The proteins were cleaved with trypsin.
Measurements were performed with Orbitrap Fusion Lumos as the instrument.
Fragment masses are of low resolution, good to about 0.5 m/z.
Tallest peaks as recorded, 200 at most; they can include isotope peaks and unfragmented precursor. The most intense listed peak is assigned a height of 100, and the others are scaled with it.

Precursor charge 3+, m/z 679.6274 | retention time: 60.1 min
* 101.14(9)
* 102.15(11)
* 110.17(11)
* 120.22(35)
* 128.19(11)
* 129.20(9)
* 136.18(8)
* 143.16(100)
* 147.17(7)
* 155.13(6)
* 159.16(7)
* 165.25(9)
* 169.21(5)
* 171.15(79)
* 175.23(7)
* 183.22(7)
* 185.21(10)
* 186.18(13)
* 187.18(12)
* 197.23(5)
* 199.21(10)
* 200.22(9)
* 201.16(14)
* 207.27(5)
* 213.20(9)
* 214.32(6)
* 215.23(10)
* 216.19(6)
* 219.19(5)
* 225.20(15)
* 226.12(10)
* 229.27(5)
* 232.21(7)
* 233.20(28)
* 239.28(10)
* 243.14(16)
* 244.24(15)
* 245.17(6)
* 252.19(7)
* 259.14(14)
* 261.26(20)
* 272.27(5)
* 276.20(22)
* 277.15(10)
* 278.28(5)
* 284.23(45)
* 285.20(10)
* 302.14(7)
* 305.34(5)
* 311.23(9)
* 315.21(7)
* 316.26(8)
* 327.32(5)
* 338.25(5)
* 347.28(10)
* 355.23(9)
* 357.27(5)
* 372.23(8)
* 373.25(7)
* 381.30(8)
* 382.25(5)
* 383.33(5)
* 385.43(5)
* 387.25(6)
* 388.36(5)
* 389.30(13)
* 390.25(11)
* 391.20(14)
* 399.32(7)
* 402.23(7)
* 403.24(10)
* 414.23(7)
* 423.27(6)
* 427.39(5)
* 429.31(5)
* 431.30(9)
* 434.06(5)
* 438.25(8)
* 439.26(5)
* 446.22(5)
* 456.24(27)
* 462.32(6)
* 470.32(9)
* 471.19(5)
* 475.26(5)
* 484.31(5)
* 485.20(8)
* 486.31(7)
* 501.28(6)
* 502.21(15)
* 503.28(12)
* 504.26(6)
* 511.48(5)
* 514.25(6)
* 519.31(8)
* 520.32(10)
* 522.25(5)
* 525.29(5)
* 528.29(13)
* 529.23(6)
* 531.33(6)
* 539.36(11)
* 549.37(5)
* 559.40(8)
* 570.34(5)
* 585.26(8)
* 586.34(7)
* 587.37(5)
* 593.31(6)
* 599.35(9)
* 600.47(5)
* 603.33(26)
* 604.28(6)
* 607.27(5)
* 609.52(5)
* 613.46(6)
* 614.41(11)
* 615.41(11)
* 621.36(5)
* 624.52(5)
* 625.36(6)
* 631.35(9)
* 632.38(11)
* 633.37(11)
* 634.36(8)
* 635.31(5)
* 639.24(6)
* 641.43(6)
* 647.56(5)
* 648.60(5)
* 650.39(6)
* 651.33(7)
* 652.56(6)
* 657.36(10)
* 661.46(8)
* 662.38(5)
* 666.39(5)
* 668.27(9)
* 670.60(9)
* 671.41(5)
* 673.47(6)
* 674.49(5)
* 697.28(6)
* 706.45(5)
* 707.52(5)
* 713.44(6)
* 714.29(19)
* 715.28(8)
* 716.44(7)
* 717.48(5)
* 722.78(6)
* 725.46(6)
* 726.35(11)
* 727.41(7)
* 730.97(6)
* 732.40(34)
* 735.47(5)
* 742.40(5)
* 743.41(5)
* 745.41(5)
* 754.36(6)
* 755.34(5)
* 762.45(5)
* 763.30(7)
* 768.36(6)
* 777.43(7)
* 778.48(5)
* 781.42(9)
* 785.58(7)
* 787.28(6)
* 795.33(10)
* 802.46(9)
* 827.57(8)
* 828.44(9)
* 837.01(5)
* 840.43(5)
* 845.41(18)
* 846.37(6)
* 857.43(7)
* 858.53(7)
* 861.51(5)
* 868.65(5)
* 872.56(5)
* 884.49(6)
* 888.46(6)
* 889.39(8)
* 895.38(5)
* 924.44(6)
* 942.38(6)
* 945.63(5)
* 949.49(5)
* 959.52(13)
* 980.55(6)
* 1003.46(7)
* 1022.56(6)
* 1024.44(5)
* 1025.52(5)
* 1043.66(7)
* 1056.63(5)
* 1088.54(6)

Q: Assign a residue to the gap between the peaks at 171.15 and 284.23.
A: That is a gap of 113.08, so it matches leucine or isoleucine (L/I) (residue mass 113.08).

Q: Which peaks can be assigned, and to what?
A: y4 = 456.24; y5 +M(+15.99) = 603.33; y6 +E = 732.40; y7 +L = 845.41; y8 +N = 959.52; y9 +E = 1088.54; b2 +AV = 171.15; b3 +L = 284.23; b4 +F = 431.30; b5 +Q = 559.40; b6 +N = 673.47; b7 +E = 802.46; b8 +M(+15.99) = 949.49; y4-H2O = 438.25; y6-H2O = 714.29; a2 = 143.16; imm H = 110.17; imm F = 120.22; y5 iso1 = 604.28; y7 iso1 = 846.37

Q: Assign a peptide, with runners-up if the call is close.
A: AVLFQNEM(+15.99)ENLEM(+15.99)HNEG (0.99)